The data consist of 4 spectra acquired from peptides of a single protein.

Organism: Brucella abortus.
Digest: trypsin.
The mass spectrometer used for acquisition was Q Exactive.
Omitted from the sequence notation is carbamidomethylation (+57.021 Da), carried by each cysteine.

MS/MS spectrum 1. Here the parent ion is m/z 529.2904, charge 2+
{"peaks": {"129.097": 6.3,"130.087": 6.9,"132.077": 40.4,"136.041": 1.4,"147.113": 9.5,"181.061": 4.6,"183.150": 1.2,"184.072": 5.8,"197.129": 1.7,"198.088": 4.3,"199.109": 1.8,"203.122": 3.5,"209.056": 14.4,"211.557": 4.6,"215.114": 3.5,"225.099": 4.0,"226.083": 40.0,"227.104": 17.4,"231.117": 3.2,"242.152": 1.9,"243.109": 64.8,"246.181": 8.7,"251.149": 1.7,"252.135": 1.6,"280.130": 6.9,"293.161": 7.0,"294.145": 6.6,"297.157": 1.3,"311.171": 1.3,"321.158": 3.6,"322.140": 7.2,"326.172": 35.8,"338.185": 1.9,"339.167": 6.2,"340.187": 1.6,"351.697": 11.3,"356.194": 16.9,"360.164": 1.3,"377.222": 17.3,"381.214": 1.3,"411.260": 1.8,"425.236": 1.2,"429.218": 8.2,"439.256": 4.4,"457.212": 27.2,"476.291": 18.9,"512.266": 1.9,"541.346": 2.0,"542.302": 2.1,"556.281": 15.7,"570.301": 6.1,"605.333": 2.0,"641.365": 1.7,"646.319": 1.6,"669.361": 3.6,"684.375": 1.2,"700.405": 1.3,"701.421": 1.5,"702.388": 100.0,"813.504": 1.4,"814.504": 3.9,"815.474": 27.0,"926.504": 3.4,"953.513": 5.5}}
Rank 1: NQLPEVMVK (99%)
Explained peaks: 147.113 -> y1; 246.181 -> y2; 377.222 -> y3; 476.291 -> y4; 605.333 -> y5; 702.388 -> y6; 351.697 -> y6(2+); 815.474 -> y7; 243.109 -> b2; 356.194 -> b3; 130.087 -> y1-NH3; 684.375 -> y6-H2O; 926.504 -> y8-NH3; 225.099 -> b2-H2O; 226.083 -> b2-NH3; 338.185 -> b3-H2O; 339.167 -> b3-NH3; 215.114 -> a2; 199.109 -> internal-PE-CO; 203.122 -> internal-VM-CO; 227.104 -> internal-PE; 231.117 -> internal-VM; 242.152 -> internal-QL; 326.172 -> internal-PEV; 340.187 -> internal-LPE; 439.256 -> internal-LPEV; 457.212 -> internal-PEVM; 556.281 -> internal-PEVMV

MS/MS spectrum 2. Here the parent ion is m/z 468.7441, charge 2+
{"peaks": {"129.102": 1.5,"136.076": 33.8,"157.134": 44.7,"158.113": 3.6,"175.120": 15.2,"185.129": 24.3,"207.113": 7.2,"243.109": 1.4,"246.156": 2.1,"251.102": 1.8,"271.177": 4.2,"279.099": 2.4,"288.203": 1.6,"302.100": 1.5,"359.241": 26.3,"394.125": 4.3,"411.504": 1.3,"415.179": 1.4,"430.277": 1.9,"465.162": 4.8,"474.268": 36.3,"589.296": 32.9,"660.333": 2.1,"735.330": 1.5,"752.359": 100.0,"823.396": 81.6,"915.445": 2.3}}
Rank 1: IAYDDAIR (99%)
Explained peaks: 175.120 -> y1; 288.203 -> y2; 359.241 -> y3; 474.268 -> y4; 589.296 -> y5; 752.359 -> y6; 823.396 -> y7; 185.129 -> b2; 271.177 -> y2-NH3; 735.330 -> y6-NH3; 157.134 -> a2; 251.102 -> internal-YD-CO; 279.099 -> internal-YD; 302.100 -> internal-DDA; 394.125 -> internal-YDD; 465.162 -> internal-AYDD; 136.076 -> Imm-Y

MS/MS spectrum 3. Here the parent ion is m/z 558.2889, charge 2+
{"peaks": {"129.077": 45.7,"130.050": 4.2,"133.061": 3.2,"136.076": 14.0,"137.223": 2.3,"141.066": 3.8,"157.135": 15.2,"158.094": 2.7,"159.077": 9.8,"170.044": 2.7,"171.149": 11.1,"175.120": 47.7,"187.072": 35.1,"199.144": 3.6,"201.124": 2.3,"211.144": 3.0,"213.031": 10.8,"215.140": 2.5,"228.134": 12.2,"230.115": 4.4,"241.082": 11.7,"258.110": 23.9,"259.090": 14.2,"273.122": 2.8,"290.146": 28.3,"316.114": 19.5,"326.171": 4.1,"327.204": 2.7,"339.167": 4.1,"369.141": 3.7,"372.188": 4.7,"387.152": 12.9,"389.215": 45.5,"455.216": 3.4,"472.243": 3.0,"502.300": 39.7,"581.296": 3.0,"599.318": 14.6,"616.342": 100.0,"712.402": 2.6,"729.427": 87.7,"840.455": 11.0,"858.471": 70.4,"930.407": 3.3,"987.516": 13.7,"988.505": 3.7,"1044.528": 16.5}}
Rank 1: AGEELNLVDR (99%)
Explained peaks: 175.120 -> y1; 290.146 -> y2; 389.215 -> y3; 502.300 -> y4; 616.342 -> y5; 729.427 -> y6; 858.471 -> y7; 987.516 -> y8; 1044.528 -> y9; 258.110 -> b3; 387.152 -> b4; 158.094 -> y1-NH3; 273.122 -> y2-NH3; 372.188 -> y3-NH3; 599.318 -> y5-NH3; 712.402 -> y6-NH3; 840.455 -> y7-H2O; 369.141 -> b4-H2O; 230.115 -> a3; 159.077 -> internal-GE-CO; 187.072 -> internal-GE; 228.134 -> internal-LN; 316.114 -> internal-GEE; 327.204 -> internal-NLV

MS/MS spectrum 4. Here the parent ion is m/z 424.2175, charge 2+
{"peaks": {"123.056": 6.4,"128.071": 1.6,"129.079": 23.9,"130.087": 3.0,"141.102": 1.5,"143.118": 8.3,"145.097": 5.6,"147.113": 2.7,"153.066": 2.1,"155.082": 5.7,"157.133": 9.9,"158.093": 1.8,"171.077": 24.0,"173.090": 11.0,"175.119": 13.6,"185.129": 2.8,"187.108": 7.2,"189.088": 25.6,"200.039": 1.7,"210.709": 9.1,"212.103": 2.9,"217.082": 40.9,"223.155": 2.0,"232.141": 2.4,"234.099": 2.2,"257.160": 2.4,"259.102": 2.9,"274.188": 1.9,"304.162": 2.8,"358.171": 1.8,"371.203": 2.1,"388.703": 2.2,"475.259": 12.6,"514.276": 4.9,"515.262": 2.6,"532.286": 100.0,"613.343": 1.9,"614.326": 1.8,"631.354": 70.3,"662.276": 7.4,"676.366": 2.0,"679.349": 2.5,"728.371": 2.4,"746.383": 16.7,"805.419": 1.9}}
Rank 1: TDVGSNVR (99%)
Explained peaks: 175.119 -> y1; 274.188 -> y2; 475.259 -> y4; 532.286 -> y5; 631.354 -> y6; 746.383 -> y7; 217.082 -> b2; 158.093 -> y1-NH3; 257.160 -> y2-NH3; 371.203 -> y3-NH3; 514.276 -> y5-H2O; 515.262 -> y5-NH3; 613.343 -> y6-H2O; 614.326 -> y6-NH3; 728.371 -> y7-H2O; 189.088 -> a2; 259.102 -> internal-GSN; 358.171 -> internal-VGSN

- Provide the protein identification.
  Aspartate--tRNA(Asp/Asn) ligase (aspS, Q57DZ8).

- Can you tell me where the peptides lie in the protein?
  TDVGSNVR (15-22), IAYDDAIR (277-284), AGEELNLVDR (418-427), NQLPEVMVK (496-504).

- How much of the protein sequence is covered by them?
  Covered residues: 35/595 (6%).